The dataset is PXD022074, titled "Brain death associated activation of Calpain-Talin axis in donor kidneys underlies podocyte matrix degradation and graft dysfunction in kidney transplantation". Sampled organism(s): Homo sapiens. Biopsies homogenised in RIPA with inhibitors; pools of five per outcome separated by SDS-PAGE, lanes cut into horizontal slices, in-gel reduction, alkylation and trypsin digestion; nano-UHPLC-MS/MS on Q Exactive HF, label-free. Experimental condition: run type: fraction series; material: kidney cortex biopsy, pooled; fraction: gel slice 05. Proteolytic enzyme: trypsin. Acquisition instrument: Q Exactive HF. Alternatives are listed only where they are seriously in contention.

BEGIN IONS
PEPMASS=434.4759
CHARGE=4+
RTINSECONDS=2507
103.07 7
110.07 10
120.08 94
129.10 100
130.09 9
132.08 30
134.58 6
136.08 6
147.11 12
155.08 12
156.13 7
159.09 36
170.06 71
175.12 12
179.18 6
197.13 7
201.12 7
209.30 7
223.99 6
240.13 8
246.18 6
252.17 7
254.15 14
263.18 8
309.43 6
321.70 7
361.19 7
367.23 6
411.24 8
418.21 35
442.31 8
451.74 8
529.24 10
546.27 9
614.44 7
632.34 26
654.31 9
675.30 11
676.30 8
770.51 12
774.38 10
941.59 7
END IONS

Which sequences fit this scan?
WIKFEEKVEQGGER
Posterior probability: 0.99
Competing matches: n/a

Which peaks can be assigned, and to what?
120.08 immonium F; 159.09 immonium W; 175.12 y1; 361.19 y3; 411.24 b3-17; 418.21 y4; 451.74 y8^2; 529.24 y5-17; 546.27 y5; 654.31 y11^2; 675.30 y6; 774.38 y7

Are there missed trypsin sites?
It contains 2, located after K3 and K7.

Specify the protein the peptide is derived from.
Electrogenic sodium bicarbonate cotransporter 1 (SLC4A4, Q9Y6R1), residues 131 to 144.

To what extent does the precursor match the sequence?
Taking 434.4757 as the calculated m/z, the error equals +0.5 ppm.